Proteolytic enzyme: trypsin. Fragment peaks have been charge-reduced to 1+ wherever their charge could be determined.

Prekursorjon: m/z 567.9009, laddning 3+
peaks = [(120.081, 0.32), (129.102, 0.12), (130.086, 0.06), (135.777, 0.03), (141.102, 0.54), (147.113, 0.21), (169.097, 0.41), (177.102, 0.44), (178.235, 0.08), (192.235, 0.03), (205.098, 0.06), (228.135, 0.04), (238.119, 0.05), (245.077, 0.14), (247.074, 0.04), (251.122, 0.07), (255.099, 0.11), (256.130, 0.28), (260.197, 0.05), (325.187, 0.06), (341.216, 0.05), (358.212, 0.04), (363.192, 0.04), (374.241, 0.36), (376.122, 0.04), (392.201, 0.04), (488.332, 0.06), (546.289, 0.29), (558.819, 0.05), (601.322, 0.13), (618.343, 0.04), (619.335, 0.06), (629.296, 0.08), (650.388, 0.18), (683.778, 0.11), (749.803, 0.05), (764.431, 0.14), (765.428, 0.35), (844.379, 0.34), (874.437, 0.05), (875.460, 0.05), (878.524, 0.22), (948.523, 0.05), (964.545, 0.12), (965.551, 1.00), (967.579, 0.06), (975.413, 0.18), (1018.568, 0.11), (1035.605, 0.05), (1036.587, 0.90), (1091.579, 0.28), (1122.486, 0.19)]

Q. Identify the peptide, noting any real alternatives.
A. GFMDEFMSQHETDK (almost certain, 99%)

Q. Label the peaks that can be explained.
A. 120.081: immonium F | 129.102: y1-H2O+ | 130.086: y1-NH3+ | 147.113: y1+ | 177.102: a2+ | 205.098: b2+ | 363.192: y3+ | 629.296: y5+ | 683.778: y11++ | 844.379: y7+ | 975.413: y8+ | 1122.486: y9+